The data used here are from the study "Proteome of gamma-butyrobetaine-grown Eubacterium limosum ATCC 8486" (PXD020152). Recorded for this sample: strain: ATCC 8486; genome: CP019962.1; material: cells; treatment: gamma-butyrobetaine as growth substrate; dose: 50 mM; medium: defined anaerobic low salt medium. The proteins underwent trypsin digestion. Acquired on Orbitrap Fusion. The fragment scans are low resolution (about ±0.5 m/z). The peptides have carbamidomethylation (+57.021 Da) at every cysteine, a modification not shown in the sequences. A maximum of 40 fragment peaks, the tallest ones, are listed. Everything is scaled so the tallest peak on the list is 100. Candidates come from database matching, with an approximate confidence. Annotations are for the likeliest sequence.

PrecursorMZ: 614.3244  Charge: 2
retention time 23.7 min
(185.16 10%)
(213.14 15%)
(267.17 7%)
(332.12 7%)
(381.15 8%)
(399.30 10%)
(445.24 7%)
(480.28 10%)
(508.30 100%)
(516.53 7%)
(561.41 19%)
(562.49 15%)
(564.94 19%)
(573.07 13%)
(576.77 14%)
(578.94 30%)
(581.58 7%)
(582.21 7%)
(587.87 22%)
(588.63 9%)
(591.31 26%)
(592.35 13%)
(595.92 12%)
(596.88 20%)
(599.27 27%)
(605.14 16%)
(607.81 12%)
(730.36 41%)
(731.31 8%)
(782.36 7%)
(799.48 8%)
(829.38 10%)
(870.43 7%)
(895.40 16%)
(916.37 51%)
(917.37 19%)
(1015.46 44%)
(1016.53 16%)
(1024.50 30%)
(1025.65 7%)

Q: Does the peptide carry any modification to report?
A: No modifications to list.

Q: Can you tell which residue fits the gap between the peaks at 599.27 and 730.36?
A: The spacing comes out at 131.09. That corresponds to methionine (M), residue mass 131.04.

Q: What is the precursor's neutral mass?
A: By the relation M = (m/z − 1.00728) × 2, M is 1226.634 Da.

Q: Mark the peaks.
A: 185.16 a_2; 213.14 b_2; 381.15 b_4-H2O; 399.30 b_4; 445.24 y_4-NH3; 480.28 b_5-H2O; 508.30 y_9^2; 564.94 y_10^2; 582.21 y_5-NH3; 599.27 y_5; 605.14 precursor-H2O^2; 730.36 y_6; 731.31 y_6+i; 829.38 y_7; 895.40 b_8; 916.37 y_8; 917.37 y_8+i; 1015.46 y_9; 1016.53 y_9+i; 1024.50 b_9; 1025.65 b_9+i

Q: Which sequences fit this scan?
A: {"VIVSVMHEEGK": "almost certain, 99%"}

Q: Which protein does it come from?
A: Pyridine nucleotide-disulfide oxidoreductase (B2M23_03330, A0AAC9W216), residues 174 to 184 (shared; other genes: 2).

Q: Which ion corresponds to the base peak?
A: The m/z 508.30 peak is y_9^2, meaning the last 9 residues (VSVMHEEGK), charge 2+.

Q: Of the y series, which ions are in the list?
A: y5, y6, y7, y8, y9 and y10.

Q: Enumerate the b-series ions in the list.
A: b2, b4, b8 and b9.